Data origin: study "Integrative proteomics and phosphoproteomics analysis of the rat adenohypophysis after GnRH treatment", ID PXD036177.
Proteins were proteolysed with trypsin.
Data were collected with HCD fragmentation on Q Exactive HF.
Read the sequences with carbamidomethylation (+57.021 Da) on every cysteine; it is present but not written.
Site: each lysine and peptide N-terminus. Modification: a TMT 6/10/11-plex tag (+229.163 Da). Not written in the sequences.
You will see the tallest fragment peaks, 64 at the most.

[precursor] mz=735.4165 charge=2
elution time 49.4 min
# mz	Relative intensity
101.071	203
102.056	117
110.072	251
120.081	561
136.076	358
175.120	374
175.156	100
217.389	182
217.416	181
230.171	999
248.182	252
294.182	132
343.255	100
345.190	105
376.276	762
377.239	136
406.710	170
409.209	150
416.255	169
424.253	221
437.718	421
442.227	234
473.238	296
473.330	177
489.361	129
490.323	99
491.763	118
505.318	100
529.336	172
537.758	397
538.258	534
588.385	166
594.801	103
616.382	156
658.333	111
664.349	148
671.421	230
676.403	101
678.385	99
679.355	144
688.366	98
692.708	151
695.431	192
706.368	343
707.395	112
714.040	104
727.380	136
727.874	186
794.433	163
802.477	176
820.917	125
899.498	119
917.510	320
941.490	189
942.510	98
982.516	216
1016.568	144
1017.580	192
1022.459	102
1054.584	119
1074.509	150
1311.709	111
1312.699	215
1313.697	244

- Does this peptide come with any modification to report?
  No.

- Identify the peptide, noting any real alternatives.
    WLFGTMEK (prob. 0.98)

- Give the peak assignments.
  y1	376.276
y2	505.318
y5	794.433
y6	941.490
y7	1054.584
b1	416.255
b2	529.336
b3	676.403
Imm-E	102.056
Imm-F	120.081
cleaved tag	230.171

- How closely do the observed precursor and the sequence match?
  The m/z should be 735.4150 in theory, so the error is +2.1 ppm.

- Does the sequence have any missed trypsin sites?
  Missed sites: 0.